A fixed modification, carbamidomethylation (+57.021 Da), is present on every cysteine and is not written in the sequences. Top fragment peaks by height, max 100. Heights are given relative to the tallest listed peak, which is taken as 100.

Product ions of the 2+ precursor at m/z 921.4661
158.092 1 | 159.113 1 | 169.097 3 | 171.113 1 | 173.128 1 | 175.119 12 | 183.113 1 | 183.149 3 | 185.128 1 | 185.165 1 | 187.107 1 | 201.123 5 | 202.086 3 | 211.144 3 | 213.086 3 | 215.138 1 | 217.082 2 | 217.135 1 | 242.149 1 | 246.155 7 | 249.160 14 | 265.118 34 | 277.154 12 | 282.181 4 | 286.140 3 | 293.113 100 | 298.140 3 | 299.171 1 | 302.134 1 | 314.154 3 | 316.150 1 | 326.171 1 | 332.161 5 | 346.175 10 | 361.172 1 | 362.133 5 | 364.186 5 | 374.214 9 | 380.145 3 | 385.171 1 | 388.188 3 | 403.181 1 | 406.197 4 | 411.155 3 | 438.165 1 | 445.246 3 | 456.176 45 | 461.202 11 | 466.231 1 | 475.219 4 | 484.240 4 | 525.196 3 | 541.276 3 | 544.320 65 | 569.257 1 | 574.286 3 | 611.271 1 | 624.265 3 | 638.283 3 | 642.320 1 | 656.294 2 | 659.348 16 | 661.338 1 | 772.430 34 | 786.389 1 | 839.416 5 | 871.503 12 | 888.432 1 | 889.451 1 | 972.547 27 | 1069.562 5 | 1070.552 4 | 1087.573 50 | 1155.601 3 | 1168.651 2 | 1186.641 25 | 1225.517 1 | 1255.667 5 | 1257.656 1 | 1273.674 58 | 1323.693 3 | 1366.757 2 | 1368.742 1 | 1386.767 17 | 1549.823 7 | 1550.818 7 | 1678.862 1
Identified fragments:
| m/z | ion |
|---|---|
| 175.119 | y1+ |
| 246.155 | y2+ |
| 374.214 | y3+ |
| 544.320 | y5+ |
| 659.348 | y6+ |
| 772.430 | y7+ |
| 871.503 | y8+ |
| 972.547 | y9+ |
| 1087.573 | y10+ |
| 1186.641 | y11+ |
| 1273.674 | y12+ |
| 1386.767 | y13+ |
| 1549.823 | y14+ |
| 1678.862 | y15+ |
| 293.113 | b2+ |
| 456.176 | b3+ |
| 569.257 | b4+ |
| 656.294 | b5+ |
| 158.092 | y1-NH3+ |
| 642.320 | y6-NH3+ |
| 1069.562 | y10-H2O+ |
| 1070.552 | y10-NH3+ |
| 1255.667 | y12-H2O+ |
| 1368.742 | y13-H2O+ |
| 438.165 | b3-H2O+ |
| 638.283 | b5-H2O+ |
| 265.118 | a2+ |
| 159.113 | internal-SV-CO |
| 169.097 | internal-SV-H2O |
| 171.113 | internal-GL |
| 173.128 | internal-LS-CO |
| 183.113 | internal-LS-H2O |
| 187.107 | internal-SV |
| 201.123 | internal-LS |
| 217.082 | internal-DT |
| 242.149 | internal-LQ |
| 249.160 | internal-YL-CO |
| 277.154 | internal-YL |
| 286.140 | internal-LDG |
| 298.140 | internal-VDT-H2O |
| 299.171 | internal-GLQ |
| 302.134 | internal-SVD |
| 316.150 | internal-VDT |
| 346.175 | internal-YLS-H2O |
| 364.186 | internal-YLS |
| 388.188 | internal-EYL-H2O |
| 403.181 | internal-SVDT |
| 406.197 | internal-EYL |
| 1550.818 | y14+ M+1 |
First choice: YEYLSVDTVLDGLQAR
Confidence in the match: 0.99
Mods: none; Molecular formula: C82H128N20O28; Precursor mass error: -1.7 ppm; Backbone bonds with an ion: 14 of 15; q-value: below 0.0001; Protein: Corrinoid adenosyltransferase (cobO, Q5LX46); Taxon: Ruegeria pomeroyi; Precursor neutral mass: 1840.918 Da

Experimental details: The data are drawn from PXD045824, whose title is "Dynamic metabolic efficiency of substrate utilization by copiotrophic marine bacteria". Organisms in this study: Alteromonas macleodii and Ruegeria pomeroyi DSS-3. Experimental condition: strain: DSS-3; material: cells; medium: acetate. Digestion enzyme: trypsin. The measurements were made on Orbitrap Fusion.